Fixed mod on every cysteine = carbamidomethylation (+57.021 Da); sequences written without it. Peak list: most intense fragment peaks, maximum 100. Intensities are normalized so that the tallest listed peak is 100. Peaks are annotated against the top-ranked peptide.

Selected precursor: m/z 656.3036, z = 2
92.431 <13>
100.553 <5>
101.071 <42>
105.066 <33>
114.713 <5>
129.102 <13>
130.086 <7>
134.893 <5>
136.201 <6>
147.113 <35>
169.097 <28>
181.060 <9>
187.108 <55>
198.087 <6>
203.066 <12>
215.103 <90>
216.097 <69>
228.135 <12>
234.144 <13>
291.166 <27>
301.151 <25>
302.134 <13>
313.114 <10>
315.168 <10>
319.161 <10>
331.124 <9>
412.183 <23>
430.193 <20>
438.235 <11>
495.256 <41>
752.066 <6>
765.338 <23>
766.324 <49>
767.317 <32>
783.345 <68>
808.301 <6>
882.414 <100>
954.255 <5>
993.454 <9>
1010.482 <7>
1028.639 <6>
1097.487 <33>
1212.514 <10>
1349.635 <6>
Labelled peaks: 147.113 [y1 +K] | 234.144 [y2 +S] | 291.166 [y3 +G] | 438.235 [y4 +F] | 495.256 [y5 +G] | 783.345 [y7 +QC] | 882.414 [y8 +V] | 215.103 [b2 +VD] | 302.134 [b3 +S] | 430.193 [b4 +Q] | 129.102 [y1-H2O] | 130.086 [y1-NH3] | 765.338 [y7-H2O] | 766.324 [y7-NH3] | 993.454 [y9-NH3] | 412.183 [b4-H2O] | 187.108 [a2] | 198.087 [SQ-H2O internal] | 203.066 [DS internal] | 216.097 [SQ internal] | 228.135 [QV internal] | 313.114 [DSQ-H2O internal] | 315.168 [SQV internal] | 331.124 [DSQ internal] | 101.071 [Q immonium]
ID: VDSQVQCGFGSK
Match probability: 0.99
Mods: only the fixed ones
Precursor mass error: +0.1 ppm
Share of listed intensity explained: 75%
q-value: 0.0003
Measured neutral mass: 1310.593 Da
Order taken from the database: V1-D2, Q6-C7

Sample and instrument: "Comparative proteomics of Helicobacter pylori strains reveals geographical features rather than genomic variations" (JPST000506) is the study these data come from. The sample: organism: Helicobacter pylori. For digestion, trypsin was used.